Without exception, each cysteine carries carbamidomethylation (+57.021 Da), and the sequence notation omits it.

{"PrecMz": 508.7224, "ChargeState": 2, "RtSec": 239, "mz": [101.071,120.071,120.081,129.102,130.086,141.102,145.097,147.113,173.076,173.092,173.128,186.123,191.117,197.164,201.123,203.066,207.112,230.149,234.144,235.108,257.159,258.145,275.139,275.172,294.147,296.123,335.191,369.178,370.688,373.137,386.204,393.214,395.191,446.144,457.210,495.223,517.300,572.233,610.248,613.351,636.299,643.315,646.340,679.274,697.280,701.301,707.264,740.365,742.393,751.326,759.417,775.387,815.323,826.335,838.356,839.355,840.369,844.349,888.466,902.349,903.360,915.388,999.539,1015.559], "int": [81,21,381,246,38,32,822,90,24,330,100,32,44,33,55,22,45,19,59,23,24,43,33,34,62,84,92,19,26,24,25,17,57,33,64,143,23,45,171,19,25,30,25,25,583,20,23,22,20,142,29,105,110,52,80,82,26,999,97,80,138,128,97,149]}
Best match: TAFSDCTSK
Posterior probability: 99%
PTMs: only the fixed ones; Chemical formula: C41H65N11O17S; Error: +2.1 ppm; Explained intensity: 64%; Bond coverage: 8 of 8; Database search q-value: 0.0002; Measured neutral mass: 1015.430 Da
Ion assignments: 147.113 y1, 234.144 y2, 335.191 y3, 495.223 y4, 610.248 y5, 697.280 y6, 844.349 y7, 915.388 y8, 173.092 b2, 129.102 y1-H2O, 130.086 y1-NH3, 679.274 y6-H2O, 826.335 y7-H2O, 145.097 a2, 203.066 internal-SD, 207.112 internal-FS-CO, 235.108 internal-FS, 120.081 imm(F)

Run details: Digested with trypsin. The instrument used was Orbitrap Fusion Lumos.